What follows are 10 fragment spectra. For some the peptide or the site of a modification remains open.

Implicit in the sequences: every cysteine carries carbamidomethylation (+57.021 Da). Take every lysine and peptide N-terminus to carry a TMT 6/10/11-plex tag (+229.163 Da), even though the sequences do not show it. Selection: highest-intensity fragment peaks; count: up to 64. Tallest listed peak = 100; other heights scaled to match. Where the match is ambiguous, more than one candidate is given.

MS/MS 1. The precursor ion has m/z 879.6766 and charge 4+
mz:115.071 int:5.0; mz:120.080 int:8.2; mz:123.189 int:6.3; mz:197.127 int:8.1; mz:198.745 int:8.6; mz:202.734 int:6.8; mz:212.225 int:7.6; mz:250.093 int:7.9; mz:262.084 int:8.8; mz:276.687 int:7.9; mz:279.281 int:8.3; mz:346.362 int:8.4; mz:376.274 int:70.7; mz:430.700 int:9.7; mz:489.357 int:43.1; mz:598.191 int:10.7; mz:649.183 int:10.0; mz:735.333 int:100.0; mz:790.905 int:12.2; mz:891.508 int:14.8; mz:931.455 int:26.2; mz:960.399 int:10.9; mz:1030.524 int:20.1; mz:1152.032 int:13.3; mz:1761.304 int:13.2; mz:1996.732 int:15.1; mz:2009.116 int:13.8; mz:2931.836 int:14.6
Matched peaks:
376.274,y1 +K
489.357,y2 +L
891.508,y5 +CEL
735.333,b4
931.455,b6 +PV
1030.524,b7 +V
197.127,internal VP
262.084,internal TC
120.080,imm(F)
Likeliest peptide: DCMVPVVFPGPVSQEGCCQFTCELLK
P(correct): 60%

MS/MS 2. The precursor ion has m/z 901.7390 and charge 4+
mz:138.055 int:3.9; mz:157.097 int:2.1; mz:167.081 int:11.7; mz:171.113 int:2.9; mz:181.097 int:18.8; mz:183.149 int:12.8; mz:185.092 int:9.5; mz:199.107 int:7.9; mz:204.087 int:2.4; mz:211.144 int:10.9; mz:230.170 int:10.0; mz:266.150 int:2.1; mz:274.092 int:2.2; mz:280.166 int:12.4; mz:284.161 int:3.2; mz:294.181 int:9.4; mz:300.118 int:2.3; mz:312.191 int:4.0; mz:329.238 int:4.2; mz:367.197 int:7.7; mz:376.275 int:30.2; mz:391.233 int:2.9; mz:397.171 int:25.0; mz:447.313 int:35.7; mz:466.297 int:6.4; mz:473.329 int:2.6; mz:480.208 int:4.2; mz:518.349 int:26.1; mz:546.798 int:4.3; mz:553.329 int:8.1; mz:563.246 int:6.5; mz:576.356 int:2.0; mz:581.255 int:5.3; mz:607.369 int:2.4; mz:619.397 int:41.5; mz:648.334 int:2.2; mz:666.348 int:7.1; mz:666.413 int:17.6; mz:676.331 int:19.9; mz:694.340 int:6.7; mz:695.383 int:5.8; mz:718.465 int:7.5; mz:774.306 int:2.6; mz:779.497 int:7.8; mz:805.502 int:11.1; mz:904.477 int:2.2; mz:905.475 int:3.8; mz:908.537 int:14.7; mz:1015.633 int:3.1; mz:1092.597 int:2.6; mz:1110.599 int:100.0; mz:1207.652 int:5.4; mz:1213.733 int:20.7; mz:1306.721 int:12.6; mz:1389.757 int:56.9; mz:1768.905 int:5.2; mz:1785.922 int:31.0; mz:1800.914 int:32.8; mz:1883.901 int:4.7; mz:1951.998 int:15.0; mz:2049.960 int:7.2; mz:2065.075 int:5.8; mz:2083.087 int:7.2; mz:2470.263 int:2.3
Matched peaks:
376.275,y1 +K
447.313,y2 +A
518.349,y3 +A
619.397,y4 +T
718.465,y5 +V
805.502,y6 +S
1015.633,y8 +LP
1213.733,y10 +PT
607.369,y10(2+)
329.238,b1 +V
466.297,b2 +H
553.329,b3 +S
666.413,b4 +I
779.497,b5 +I
908.537,b6 +E
1110.599,b8 +SD
1207.652,b9 +P
1306.721,b10 +V
1883.901,b15
1092.597,b8-H2O
546.798,b8-H2O(2+)
1389.757,b11-H3PO4
695.383,b11-H3PO4(2+)
1785.922,b15-H3PO4
2049.960,b17-H2O
2083.087,b18-H3PO4
2470.263,b21-H2O
157.097,internal PS-CO
167.081,internal PS-H2O
171.113,internal PT-CO
181.097,internal PT-H2O
183.149,internal IP-CO
185.092,internal PS
199.107,internal PT
211.144,internal IP
266.150,internal PSV-H2O
284.161,internal PSV
294.181,internal IPT-H2O
300.118,internal SDP
312.191,internal IPT
397.171,internal PPSD
581.255,internal PPSDPS
230.170,whole tag
Likeliest peptide: VHSIIESDPVT[Phospho]PPSDPSIPIPTLPSVTAAK
P(correct): 98%
Precursor error: +0.4 ppm
Share of listed intensity explained: 80%
Backbone bonds with an ion: 18 of 29

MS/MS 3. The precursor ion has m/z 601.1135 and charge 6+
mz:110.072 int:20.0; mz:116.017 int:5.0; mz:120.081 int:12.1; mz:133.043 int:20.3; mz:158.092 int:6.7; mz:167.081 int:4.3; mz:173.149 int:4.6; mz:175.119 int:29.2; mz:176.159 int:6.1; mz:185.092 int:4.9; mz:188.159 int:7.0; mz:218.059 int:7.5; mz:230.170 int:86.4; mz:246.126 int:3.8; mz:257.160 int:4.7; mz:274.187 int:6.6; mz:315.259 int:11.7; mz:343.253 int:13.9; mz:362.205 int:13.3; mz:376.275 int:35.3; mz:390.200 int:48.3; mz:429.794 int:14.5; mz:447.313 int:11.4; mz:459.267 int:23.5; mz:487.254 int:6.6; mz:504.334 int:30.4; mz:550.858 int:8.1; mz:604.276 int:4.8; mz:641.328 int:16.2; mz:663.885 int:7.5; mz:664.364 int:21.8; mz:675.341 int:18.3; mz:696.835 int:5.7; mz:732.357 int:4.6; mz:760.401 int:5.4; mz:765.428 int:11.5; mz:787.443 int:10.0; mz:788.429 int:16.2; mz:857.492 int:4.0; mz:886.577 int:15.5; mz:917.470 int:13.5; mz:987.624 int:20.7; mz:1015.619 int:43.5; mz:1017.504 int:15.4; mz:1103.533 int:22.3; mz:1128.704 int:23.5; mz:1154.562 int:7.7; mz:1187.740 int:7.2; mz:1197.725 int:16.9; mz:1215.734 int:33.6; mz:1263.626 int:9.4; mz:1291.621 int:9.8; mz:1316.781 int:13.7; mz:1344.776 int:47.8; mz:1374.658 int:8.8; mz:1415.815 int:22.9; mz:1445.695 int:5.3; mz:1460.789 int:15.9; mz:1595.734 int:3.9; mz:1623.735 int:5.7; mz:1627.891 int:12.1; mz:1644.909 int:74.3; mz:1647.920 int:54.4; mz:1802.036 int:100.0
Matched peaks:
376.275,y1 +K
447.313,y2 +A
504.334,y3 +G
664.364,y4 +C
390.200,b1 +C
487.254,b2 +P
641.328,b4 +PG
1017.504,b7 +FTQ
1154.562,b8 +H
1291.621,b9 +H
696.835,b10(2+) +T
732.357,b11(2+) +A
1623.735,b12 +C
1374.658,b10-H2O
1445.695,b11-H2O
362.205,a1
1263.626,a9
1595.734,a12
110.072,imm(H)
120.081,imm(F)
133.043,imm(C(cam))
230.170,whole tag
Likeliest peptide: CPPGFTQHHTACIDNNECGSQPSLCGAK
P(correct): 90%
Precursor error: +0.0 ppm
Share of listed intensity explained: 34%
Backbone bonds with an ion: 13 of 27

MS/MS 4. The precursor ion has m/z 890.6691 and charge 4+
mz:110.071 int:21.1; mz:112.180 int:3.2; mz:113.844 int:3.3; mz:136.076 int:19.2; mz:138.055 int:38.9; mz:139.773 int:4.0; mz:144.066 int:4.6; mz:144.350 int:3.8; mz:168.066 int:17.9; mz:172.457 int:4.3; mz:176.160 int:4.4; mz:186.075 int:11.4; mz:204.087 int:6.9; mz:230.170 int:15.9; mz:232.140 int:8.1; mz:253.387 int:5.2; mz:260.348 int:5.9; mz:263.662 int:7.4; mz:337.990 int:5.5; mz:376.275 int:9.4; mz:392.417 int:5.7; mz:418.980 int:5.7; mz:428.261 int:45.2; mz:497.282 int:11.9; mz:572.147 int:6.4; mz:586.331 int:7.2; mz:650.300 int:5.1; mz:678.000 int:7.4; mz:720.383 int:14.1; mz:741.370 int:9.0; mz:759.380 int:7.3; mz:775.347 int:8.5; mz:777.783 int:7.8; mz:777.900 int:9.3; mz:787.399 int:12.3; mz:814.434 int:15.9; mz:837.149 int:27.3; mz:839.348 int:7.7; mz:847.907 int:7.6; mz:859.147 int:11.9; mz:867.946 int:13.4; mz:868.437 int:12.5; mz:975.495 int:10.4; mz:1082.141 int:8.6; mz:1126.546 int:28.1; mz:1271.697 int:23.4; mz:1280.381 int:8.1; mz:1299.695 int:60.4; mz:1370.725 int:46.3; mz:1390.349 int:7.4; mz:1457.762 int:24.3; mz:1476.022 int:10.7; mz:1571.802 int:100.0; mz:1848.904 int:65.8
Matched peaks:
232.140,y2 +GR
428.261,y4 +PV
839.348,y7 +PM[Oxidation]S[Phospho]
1299.695,b9
1370.725,b10 +A
1457.762,b11 +S
1571.802,b12 +N
867.946,b13(2+) +Y
1848.904,b14 +N
497.282,y5-H3PO4
741.370,y7-H3PO4
775.347,y7-CH4SO
720.383,b11-H2O(2+)
777.900,b12-NH3(2+)
1271.697,a9
110.071,imm(H)
136.076,imm(Y)
230.170,whole tag
Likeliest peptide: ERPISMINEASNYNVTSDYAVHPM[Oxidation]S[Phospho]PVGR
P(correct): 85%
Precursor error: -0.1 ppm
Share of listed intensity explained: 59%
Backbone bonds with an ion: 9 of 28

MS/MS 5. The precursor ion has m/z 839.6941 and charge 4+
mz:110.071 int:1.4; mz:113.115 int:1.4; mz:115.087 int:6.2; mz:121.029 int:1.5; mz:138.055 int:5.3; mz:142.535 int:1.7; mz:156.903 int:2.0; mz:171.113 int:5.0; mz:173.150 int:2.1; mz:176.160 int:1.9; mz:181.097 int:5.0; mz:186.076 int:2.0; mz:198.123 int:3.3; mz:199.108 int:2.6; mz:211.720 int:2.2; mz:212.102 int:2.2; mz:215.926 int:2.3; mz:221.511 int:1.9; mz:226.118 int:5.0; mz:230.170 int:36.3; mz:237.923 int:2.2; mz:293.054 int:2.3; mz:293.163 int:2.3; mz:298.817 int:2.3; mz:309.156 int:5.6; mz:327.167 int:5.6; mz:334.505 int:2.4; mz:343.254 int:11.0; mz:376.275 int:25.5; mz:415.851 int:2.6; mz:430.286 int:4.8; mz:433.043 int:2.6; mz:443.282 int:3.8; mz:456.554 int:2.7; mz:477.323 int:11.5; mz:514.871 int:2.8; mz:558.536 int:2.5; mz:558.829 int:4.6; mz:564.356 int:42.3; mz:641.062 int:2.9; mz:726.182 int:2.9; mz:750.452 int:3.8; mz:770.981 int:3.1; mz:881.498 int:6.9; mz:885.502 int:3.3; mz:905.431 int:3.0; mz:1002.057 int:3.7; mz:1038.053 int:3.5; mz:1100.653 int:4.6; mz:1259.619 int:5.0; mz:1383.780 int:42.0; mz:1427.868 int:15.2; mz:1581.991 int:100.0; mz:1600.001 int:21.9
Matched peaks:
376.275,y1 +K
477.323,y2 +T
564.356,y3 +S
750.452,y5 +SV
881.498,y6 +M
343.254,b1 +L
430.286,b2 +S
558.829,b9(2+)
885.502,b16(2+)
1383.780,b12-H2O
309.156,internal PQT-H2O
327.167,internal PQT
230.170,whole tag
Likeliest peptide: LSVGSVTSRPSTPTLGTPT[Phospho]PQTMSVSTK
P(correct): 35%
Other contenders: LSVGSVTSRPSTPTLGT[Phospho]PTPQTMSVSTK - 35%; LSVGSVTSRPSTPTLGTPTPQT[Phospho]MSVSTK - 5%; LSVGSVTSRPST[Phospho]PTLGTPTPQTMSVSTK - 5%
Too few site-determining ions to place the modification firmly.

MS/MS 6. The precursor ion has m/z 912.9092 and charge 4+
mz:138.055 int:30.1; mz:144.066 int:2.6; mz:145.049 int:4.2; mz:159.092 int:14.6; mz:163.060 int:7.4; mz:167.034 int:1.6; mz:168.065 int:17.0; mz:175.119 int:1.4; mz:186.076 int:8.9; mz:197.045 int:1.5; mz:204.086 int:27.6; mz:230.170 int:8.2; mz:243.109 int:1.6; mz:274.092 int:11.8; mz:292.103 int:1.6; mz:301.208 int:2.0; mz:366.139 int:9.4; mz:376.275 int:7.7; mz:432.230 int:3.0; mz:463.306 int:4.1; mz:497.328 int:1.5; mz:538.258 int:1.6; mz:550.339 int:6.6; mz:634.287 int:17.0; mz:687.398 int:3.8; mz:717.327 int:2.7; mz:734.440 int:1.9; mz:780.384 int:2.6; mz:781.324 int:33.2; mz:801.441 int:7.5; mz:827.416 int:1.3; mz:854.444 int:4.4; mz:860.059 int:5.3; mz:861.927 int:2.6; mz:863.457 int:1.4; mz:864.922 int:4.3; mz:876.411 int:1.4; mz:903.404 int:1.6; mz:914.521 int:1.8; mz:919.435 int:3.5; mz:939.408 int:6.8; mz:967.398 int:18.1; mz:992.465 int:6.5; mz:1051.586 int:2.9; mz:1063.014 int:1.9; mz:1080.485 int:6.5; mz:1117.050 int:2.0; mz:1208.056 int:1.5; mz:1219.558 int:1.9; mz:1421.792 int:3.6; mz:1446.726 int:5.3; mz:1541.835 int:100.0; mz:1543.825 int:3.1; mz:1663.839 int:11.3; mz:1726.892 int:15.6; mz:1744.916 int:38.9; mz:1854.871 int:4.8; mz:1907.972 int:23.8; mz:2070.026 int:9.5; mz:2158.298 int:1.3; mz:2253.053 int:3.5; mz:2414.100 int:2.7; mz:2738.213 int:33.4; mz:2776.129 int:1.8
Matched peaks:
376.275,y1 +K
463.306,y2 +S
550.339,y3 +S
687.398,y4 +H
801.441,y5 +N
914.521,y6 +L
1051.586,y7 +H
432.230,b2 +SD
634.287,b4 +SD
781.324,b5 +M[Oxidation]
967.398,b6 +W
1080.485,b7 +I
1854.871,y15-H3PO4
717.327,b5-CH4SO
903.404,b6-CH4SO
939.408,a6
159.092,imm(W)
230.170,whole tag
Likeliest peptide: SDSDM[Oxidation]WINQSSSLDS[Phospho]STSSQEHLNHSSK
P(correct): 25%
Other contenders: SDSDM[Oxidation]WINQSSSLDSS[Phospho]TSSQEHLNHSSK - 15%; SDSDM[Oxidation]WINQSSSLDSSTS[Phospho]SQEHLNHSSK - 10%; SDSDM[Oxidation]WINQSSS[Phospho]LDSSTSSQEHLNHSSK - 10%
Too few site-determining ions to place the modification firmly.

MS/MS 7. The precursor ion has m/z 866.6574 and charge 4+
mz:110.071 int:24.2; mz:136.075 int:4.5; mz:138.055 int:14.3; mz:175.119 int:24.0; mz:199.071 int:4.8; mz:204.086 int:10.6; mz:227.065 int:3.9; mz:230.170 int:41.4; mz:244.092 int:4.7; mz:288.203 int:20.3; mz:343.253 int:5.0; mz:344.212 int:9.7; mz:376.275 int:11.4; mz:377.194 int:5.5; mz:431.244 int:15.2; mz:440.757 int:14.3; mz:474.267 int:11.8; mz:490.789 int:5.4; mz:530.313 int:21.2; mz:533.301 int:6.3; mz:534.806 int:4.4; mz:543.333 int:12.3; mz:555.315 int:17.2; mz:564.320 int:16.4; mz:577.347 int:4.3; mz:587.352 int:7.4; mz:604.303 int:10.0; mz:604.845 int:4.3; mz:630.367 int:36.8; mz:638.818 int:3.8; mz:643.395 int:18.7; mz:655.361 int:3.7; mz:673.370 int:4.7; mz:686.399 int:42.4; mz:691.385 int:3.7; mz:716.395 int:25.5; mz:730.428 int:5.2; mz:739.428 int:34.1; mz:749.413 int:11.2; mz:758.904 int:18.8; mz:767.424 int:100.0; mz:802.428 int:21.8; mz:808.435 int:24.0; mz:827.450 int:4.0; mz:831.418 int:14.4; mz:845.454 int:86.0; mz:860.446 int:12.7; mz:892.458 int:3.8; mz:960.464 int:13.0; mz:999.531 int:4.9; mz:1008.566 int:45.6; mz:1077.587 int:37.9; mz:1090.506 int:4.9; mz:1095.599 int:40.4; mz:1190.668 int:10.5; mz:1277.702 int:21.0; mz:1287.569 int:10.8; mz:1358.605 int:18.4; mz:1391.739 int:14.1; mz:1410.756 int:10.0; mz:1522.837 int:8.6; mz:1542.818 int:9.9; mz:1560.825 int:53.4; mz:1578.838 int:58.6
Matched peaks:
175.119,y1 +R
288.203,y2 +L
474.267,y4 +GE
587.352,y5 +L
716.395,y6 +E
831.418,y7 +D
960.464,y8 +E
343.253,b1 +I
543.333,b3 +AE
630.367,b4 +S
767.424,b5 +H
440.757,b6(2+) +L
1008.566,b7 +Q
1095.599,b8 +S
604.845,b9(2+) +I
1522.837,b12 +SNL
1287.569,y11-H3PO4
1358.605,y12-H3PO4
749.413,b5-H2O
1077.587,b8-H2O
1190.668,b9-H2O
1277.702,b10-H2O
1391.739,b11-H2O
739.428,a5
244.092,internal NE
110.071,imm(H)
230.170,whole tag
Likeliest peptide: IAESHLQSISNLNENQAS[Phospho]EEEDELGELR
P(correct): 98%
Precursor error: +0.4 ppm
Share of listed intensity explained: 52%
Backbone bonds with an ion: 16 of 27

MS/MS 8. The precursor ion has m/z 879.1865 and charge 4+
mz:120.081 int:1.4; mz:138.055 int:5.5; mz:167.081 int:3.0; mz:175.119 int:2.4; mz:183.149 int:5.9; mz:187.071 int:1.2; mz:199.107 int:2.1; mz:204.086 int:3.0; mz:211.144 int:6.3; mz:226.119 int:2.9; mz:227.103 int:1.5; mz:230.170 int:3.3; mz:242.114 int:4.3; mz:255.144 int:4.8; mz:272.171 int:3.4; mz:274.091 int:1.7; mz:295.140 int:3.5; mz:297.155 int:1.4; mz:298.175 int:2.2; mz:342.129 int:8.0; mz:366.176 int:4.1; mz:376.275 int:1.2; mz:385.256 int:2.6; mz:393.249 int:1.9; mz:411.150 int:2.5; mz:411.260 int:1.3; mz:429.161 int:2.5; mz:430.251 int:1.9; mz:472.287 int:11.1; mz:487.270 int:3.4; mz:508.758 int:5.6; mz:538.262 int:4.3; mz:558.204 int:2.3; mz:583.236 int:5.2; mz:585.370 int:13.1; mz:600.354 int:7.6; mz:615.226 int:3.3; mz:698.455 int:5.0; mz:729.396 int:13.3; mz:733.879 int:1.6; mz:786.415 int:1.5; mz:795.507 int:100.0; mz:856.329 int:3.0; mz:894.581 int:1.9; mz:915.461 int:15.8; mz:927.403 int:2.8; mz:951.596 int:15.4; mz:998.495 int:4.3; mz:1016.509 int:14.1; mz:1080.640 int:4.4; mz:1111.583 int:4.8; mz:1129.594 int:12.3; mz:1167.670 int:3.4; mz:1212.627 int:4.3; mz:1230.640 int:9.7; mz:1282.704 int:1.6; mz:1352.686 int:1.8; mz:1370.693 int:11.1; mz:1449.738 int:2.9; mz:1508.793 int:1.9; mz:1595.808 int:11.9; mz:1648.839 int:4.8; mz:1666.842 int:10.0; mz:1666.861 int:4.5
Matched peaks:
175.119,y1 +R
272.171,y2 +P
385.256,y3 +L
472.287,y4 +S
585.370,y5 +I
698.455,y6 +L
795.507,y7 +P
894.581,y8 +V
951.596,y9 +G
1080.640,y10 +E
1167.670,y11 +S
1282.704,y12 +D
1508.793,y14 +PE
430.251,b2 +AE
487.270,b3 +G
600.354,b4 +I
729.396,b5 +E
786.415,b6 +G
915.461,b7 +E
1016.509,b8 +T
1129.594,b9 +L
1230.640,b10 +T
255.144,y2-NH3
998.495,b8-H2O
1111.583,b9-H2O
1212.627,b10-H2O
1370.693,b12-H3PO4
1666.842,b15-H3PO4
183.149,internal PL-CO
187.071,internal EG
199.107,internal PE-CO
211.144,internal PL
226.119,internal PQ
227.103,internal PE
242.114,internal PGS
297.155,internal PQA
298.175,internal SLP
342.129,internal PED
411.260,internal PLIS
429.161,internal SPED
538.262,internal PQAPGS
558.204,internal PEDSE
583.236,internal PGSPED
615.226,internal PEDSEG
230.170,whole tag
Likeliest peptide: AEGIEGETLTAS[Phospho]PQAPGSPEDSEGVPLISLPR
P(correct): 95%
Precursor error: +1.2 ppm
Share of listed intensity explained: 84%
Backbone bonds with an ion: 22 of 31

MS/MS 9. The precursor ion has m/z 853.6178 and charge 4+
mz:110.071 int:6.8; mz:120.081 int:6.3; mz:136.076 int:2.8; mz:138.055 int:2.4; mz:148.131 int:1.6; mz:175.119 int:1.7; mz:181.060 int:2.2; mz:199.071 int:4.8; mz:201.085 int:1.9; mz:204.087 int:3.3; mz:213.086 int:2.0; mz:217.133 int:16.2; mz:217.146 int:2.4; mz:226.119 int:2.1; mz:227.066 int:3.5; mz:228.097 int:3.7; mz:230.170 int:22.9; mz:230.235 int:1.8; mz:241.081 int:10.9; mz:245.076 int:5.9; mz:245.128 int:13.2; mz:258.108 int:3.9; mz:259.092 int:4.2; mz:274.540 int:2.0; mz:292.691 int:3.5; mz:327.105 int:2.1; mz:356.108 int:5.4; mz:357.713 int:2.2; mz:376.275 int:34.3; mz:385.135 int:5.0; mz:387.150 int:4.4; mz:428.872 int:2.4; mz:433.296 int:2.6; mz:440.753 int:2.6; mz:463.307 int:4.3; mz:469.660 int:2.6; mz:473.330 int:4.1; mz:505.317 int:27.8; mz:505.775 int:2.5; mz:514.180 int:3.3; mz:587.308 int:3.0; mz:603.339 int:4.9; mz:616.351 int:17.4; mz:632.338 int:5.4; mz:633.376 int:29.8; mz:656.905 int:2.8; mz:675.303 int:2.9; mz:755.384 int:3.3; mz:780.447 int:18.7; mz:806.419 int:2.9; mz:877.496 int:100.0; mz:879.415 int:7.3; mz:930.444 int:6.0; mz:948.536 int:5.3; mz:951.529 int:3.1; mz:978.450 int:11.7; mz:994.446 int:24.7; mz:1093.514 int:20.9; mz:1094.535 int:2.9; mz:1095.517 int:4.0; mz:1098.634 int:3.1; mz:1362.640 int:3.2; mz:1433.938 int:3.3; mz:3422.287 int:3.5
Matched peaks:
376.275,y1 +K
505.317,y2 +E
633.376,y3 +Q
780.447,y4 +F
877.496,y5 +P
948.536,y6 +A
603.339,b3 +EML
879.415,b5 +M[Oxidation]E
994.446,b6 +D
1093.514,b7 +V
616.351,y3-NH3
930.444,b6-CH4SO
201.085,internal EA
217.133,internal PF-CO
227.066,internal ED-H2O
241.081,internal EE-H2O
245.076,internal ED
245.128,internal PF
258.108,internal EQ
259.092,internal EE
387.150,internal EEQ
120.081,imm(F)
230.170,whole tag
Likeliest peptide: EMLM[Oxidation]EDVGS[Phospho]EEEQEEEDEAPFQEK
P(correct): 90%
Precursor error: +2.1 ppm
Share of listed intensity explained: 74%
Backbone bonds with an ion: 10 of 23

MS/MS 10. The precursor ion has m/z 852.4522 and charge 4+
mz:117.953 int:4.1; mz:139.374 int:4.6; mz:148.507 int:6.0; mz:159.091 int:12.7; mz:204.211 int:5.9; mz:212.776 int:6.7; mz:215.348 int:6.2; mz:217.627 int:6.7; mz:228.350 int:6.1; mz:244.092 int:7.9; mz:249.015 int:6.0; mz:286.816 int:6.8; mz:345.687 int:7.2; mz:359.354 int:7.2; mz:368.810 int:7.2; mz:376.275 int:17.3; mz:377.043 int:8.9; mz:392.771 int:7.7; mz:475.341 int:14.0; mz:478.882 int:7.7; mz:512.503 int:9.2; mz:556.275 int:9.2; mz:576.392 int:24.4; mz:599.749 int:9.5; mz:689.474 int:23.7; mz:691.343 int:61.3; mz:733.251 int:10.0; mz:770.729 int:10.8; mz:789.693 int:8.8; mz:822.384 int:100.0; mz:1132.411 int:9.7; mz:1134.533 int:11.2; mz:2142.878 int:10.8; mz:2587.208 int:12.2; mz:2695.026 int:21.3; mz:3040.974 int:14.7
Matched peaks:
376.275,y1 +K
475.341,y2 +V
576.392,y3 +T
689.474,y4 +L
691.343,b5
822.384,b6 +M
1134.533,b9 +PSQ
244.092,internal DQ
159.091,imm(W)
Likeliest peptide: ASSTDMPSQISVVNVDQLWEDSVLTVK
P(correct): 90%
Precursor error: +1.6 ppm
Share of listed intensity explained: 54%
Backbone bonds with an ion: 7 of 26

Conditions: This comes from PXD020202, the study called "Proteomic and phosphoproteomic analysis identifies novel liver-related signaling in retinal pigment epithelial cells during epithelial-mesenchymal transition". The sample under study is from Homo sapiens. Protein digestion was performed with trypsin. MS used: Q Exactive. Processing: isotope clusters collapsed and converted to charge 1; other peaks left as measured.